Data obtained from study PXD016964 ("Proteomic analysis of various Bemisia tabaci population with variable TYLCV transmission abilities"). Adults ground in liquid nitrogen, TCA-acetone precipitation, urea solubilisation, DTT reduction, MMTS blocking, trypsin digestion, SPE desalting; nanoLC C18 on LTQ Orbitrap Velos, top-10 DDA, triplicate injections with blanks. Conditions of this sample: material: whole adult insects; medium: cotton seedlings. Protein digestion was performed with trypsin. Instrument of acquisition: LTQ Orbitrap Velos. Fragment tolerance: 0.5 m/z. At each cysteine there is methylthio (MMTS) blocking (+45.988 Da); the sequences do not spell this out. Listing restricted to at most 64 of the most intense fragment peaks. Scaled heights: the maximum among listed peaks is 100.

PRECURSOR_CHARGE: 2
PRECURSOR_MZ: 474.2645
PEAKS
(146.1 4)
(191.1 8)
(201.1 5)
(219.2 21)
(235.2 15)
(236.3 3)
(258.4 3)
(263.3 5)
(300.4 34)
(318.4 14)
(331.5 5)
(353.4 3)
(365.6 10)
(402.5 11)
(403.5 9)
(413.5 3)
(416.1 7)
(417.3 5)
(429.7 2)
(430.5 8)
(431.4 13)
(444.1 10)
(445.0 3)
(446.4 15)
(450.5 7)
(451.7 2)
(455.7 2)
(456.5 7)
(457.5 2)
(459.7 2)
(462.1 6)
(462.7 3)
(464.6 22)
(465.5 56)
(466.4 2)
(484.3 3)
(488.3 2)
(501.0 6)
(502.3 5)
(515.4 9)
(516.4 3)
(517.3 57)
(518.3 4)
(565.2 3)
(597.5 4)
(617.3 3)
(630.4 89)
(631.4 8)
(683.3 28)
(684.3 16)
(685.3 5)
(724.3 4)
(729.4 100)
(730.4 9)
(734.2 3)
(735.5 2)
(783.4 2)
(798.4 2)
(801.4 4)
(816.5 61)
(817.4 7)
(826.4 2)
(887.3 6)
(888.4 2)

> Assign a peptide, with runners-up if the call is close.
MSVLADALK
How sure: 99%

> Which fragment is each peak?
191.1 (a2); 201.1 (b2-H2O); 219.2 (b2); 318.4 (b3); 365.6 (y7(2+)); 431.4 (b4); 446.4 (y4); 465.5 (parent-H2O(2+)); 484.3 (b5-H2O); 502.3 (b5); 517.3 (y5); 518.3 (y5 iso1); 617.3 (b6); 630.4 (y6); 631.4 (y6 iso1); 729.4 (y7); 730.4 (y7 iso1); 783.4 (b8-H2O); 798.4 (y8-H2O); 801.4 (b8); 816.5 (y8); 817.4 (y8 iso1)

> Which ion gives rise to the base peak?
Ion: y7. m/z: 729.4. Corresponds to the last 7 residues (VLADALK), charge 1+.

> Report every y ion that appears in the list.
y4, y5, y6, y7 and y8.

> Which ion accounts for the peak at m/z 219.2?
The ion at m/z 219.2 is b2, corresponding to the first 2 residues (MS), charge 1+.